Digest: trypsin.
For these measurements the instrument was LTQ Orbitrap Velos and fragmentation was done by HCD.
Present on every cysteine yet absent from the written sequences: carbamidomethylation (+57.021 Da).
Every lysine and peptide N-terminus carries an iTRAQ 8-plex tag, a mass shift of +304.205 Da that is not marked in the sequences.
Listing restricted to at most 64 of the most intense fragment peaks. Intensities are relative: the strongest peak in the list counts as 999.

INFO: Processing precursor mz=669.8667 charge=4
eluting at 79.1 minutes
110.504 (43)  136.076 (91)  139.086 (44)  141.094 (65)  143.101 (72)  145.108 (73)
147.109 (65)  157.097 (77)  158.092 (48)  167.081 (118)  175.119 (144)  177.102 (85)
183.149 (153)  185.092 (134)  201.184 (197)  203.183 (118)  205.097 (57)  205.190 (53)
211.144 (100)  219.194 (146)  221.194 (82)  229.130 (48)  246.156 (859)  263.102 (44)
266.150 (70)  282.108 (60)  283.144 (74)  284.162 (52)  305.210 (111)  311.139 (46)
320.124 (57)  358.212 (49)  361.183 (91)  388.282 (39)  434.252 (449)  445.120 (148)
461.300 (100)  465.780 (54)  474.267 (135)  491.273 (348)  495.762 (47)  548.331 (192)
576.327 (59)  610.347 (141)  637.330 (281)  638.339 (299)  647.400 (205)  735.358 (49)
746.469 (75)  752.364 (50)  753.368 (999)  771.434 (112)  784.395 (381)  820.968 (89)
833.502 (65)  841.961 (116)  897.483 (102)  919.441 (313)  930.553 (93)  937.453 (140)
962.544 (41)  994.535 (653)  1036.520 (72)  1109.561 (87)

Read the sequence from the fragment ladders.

A neutral mass of 2675.438 Da follows from the precursor at m/z 669.8667 with charge 4+.

y series, read from the C-terminus, beginning at water plus a proton (19.018):
y1 175.119: +156.101 = R
y2 246.156: +71.037 = A
y3 361.183: +115.027 = D
y4 474.267: +113.084 = L/I
y5 637.330: +163.063 = Y
y6 784.395: +147.065 = F
y7 897.483: +113.088 = L/I
y8 994.535: +97.052 = P
y9 1109.561: +115.026 = D
Going from the last y ion to the whole peptide (MH+): 1566.88 = a gap, left open

Starting from a proton (1.007), the b series reads from the N-terminus:
b1 434.252: +433.245 = E with the terminal +304.21
b2 491.273: +57.021 = G
b3 638.339: +147.066 = F
b4 753.368: +115.029 = D
b6 937.453: +184.085 = a gap consistent with P + S
b7 1036.520: +99.067 = V

b 1036.520 plus y 1109.561 differs from the neutral mass plus two protons by 531.37 = a gap consistent with K(+304.21) + V

Combined: EGFD<184.085>V<531.37>DPLFYLDAR. These steps give only the mass of each gap. L is written for L/I.

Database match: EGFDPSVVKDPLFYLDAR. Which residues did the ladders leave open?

184.085 = PS (calculated 184.085)
531.37 = VK(+304.21) (calculated 531.369)
Its calculated mass is 2675.442 Da, and the precursor gives 2675.438.

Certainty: 99%
Matched peaks: 136.076: immonium Y | 157.097: internal PS-28 | 158.092: y1-17 | 167.081: internal PS-18 | 175.119: y1 | 177.102: internal GF-28 | 183.149: internal PL-28 | 185.092: internal PS | 205.097: internal GF | 211.144: internal PL | 229.130: y2-17 | 246.156: y2 | 263.102: internal FD | 266.150: internal PSV-18 | 283.144: internal FY-28 | 284.162: internal PSV | 305.210: whole tag | 311.139: internal FY | 320.124: internal GFD | 358.212: internal PLF | 361.183: y3 | 434.252: b1 | 474.267: y4 | 491.273: b2 | 548.331: internal KD | 610.347: a3 | 637.330: y5 | 638.339: b3 | 647.400: internal VKD | 735.358: b4-18 | 746.469: internal VVKD | 753.368: b4 | 771.434: y10^2 | 784.395: y6 | 820.968: y11^2 | 841.961: b10^2 | 897.483: y7 | 919.441: b6-18 | 930.553: internal PSVVKD | 937.453: b6 | 962.544: y14^2 | 994.535: y8 | 1036.520: b7 | 1109.561: y9